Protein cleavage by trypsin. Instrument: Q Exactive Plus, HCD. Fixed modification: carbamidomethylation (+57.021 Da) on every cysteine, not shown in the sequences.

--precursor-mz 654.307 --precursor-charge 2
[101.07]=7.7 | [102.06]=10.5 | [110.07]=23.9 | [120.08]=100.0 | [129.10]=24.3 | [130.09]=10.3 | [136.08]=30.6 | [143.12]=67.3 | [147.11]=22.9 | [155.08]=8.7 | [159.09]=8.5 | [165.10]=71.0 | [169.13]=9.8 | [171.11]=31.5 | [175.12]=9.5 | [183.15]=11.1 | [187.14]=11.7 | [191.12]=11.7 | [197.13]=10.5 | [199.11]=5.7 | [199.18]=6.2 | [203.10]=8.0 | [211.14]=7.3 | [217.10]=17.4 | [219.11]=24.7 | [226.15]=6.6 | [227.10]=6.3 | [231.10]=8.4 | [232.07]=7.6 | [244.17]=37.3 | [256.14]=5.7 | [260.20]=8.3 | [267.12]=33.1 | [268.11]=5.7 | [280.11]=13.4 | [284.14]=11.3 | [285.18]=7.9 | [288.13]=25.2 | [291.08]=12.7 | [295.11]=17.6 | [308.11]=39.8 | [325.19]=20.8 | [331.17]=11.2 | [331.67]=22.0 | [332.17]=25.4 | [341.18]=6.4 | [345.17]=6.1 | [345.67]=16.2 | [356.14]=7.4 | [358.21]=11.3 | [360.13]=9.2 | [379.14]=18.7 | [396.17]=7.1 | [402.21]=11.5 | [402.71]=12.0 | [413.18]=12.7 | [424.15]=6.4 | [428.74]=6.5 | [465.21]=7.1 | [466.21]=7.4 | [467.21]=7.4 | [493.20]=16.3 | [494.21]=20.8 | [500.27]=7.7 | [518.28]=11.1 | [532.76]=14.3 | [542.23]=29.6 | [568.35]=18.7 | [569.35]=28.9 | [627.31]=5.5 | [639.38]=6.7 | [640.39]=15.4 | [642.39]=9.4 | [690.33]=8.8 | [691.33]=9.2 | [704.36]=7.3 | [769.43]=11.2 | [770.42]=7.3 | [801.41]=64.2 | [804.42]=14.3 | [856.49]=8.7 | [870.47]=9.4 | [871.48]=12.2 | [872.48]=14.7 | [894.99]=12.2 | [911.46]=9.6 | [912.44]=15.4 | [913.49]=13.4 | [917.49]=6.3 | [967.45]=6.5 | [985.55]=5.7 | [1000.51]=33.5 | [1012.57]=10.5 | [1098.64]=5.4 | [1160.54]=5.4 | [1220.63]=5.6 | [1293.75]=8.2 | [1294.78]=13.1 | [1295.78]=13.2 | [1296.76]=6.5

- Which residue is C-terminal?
  Lysine, symbol K.

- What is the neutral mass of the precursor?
  Neutral mass: 1306.599 Da; formula: (m/z − 1.00728) × 2.

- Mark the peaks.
  101.07 is imm(Q), 102.06 is imm(E), 120.08 is imm(F), 129.10 is y1-H2O, 130.09 is y1-NH3, 147.11 is y1, 159.09 is imm(W), 260.20 is y2, 280.11 is a2, 308.11 is b2, 360.13 is CAQ internal, 379.14 is b3, 413.18 is PWE internal, 500.27 is y4-H2O, 518.28 is y4, 542.23 is PWEE internal, 704.36 is y5, 801.41 is y6, 911.46 is y7-H2O, 912.44 is y7-NH3, 1000.51 is y8, 1160.54 is y9

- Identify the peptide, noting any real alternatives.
  FCAQPWEEIK
P(correct): 99%
Close rivals: n/a

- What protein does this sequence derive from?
  Ectonucleoside triphosphate diphosphohydrolase 1 (ENTPD1, P49961), residues 389 to 398.